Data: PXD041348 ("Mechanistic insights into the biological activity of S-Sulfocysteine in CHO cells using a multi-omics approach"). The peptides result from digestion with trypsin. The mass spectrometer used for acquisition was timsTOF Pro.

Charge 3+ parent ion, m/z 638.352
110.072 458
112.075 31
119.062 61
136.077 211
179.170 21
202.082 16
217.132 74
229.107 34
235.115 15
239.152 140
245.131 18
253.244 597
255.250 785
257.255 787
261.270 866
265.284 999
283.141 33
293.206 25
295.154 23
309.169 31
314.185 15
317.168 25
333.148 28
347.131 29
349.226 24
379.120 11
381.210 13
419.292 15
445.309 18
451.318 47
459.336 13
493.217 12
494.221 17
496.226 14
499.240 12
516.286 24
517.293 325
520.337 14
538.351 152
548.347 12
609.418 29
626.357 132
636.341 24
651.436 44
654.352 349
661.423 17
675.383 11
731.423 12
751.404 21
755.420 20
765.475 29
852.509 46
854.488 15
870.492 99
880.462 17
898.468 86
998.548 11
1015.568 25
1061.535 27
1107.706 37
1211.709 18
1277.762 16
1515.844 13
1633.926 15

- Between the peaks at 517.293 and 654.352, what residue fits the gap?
  Gap 137.059: histidine (H), residue mass 137.059.

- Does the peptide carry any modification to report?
  Yes, it bears a TMTpro tag on the N-terminus and a TMTpro tag on K11.

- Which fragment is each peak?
  110.072 imm(H), 654.352 b3, 517.293 b2, 136.077 imm(Y), 538.351 y2, 626.357 a3, 898.468 b5, 451.318 y1, 852.509 y5, 651.436 y3, 765.475 y4, 1061.535 b6, 1015.568 y6, 636.341 b3-H2O, 751.404 b4, 880.462 b5-H2O, 520.337 y2-H2O, 998.548 y6-NH3

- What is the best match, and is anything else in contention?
  (tmtpro)-PDHPFYSNISK(tmtpro) (99%)

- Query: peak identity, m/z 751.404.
  The ion b4 gives the peak at m/z 751.404; it corresponds to the first 4 residues (PDHP), charge 1+.

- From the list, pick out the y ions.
  y1, y2, y3, y4, y5 and y6.

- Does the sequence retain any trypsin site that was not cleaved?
  No.

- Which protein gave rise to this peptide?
  Phosphoglycerate mutase (Pgam1, A0A8C2QCM0), residues 128 to 138; it is shared, with other genes numbering 1.